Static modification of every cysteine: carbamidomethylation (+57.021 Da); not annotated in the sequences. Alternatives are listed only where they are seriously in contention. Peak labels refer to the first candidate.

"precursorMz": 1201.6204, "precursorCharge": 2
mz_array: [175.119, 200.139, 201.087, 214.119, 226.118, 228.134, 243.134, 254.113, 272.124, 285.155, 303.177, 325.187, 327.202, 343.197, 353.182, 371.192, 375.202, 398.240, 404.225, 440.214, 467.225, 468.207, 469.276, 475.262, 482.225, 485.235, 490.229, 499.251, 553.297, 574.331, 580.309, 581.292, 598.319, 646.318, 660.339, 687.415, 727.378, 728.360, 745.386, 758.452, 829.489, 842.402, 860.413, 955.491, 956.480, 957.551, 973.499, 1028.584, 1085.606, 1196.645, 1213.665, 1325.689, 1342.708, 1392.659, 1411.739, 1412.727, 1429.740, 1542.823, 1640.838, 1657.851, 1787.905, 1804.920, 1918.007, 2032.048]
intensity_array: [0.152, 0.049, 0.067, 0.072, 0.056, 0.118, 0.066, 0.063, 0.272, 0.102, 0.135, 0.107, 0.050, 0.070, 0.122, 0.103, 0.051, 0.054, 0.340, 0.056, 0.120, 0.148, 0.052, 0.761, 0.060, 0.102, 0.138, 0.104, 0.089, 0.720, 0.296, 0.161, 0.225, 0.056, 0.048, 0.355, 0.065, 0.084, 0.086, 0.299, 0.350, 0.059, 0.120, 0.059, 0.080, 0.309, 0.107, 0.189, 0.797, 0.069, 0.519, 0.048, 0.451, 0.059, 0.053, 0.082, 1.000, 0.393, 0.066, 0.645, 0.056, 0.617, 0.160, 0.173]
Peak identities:
- y1 +R, 175.119
- y2 +Q, 303.177
- y3 +T, 404.225
- y4 +A, 475.262
- y5 +V, 574.331
- y6 +I, 687.415
- y7 +A, 758.452
- y8 +A, 829.489
- y9 +Q, 957.551
- y10 +A, 1028.584
- y11 +G, 1085.606
- y12 +Q, 1213.665
- y13 +E, 1342.708
- y14 +S, 1429.740
- y15 +L, 1542.823
- y16 +D, 1657.851
- y17 +F, 1804.920
- y18 +L, 1918.007
- y19 +N, 2032.048
- b2 +EA, 201.087
- b3 +A, 272.124
- b4 +V, 371.192
- b5 +N, 485.235
- b6 +L, 598.319
- b7 +F, 745.386
- b8 +D, 860.413
- b9 +L, 973.499
- y12-NH3, 1196.645
- y13-NH3, 1325.689
- y14-H2O, 1411.739
- y16-NH3, 1640.838
- y17-NH3, 1787.905
- b3-H2O, 254.113
- b4-H2O, 353.182
- b5-H2O, 467.225
- b5-NH3, 468.207
- b6-H2O, 580.309
- b6-NH3, 581.292
- b7-H2O, 727.378
- b7-NH3, 728.360
- b8-H2O, 842.402
- b9-H2O, 955.491
- b9-NH3, 956.480
- a4, 343.197
- int(NL-CO), 200.139
- int(VN), 214.119
- int(NL), 228.134
- int(AVN), 285.155
- int(VNL), 327.202
- int(NLF), 375.202
- int(AVNL), 398.240
- int(NLFD), 490.229
Likeliest peptide: EAAVNLFDLSEQGAQAAIVATQR [confident, 99%]
Monoisotopic mass: 2401.2238 Da | Error: +1.0 ppm | Matched intensity: 93% | Bond coverage: 21 of 22 | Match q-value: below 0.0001 | Source protein: Diadenosine tetraphosphate (Ap4A) hydrolase (H16_A0281, Q0KEY9) | Observed mass: 2401.226 Da | Order taken from the database: E1-A2

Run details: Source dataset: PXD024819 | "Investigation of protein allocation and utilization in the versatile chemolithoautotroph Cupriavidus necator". The sample comes from Cupriavidus necator H16. The sample: strain: H16 (DSM 428); genome: GCA_000009285.2; material: whole cells; setting: chemostat steady state; medium: minimal medium, ammonium limitation (fructose carbon source); dilution rate: 0.20 per hour. Enzyme: trypsin. Spectra were recorded on Q Exactive HF using HCD fragmentation.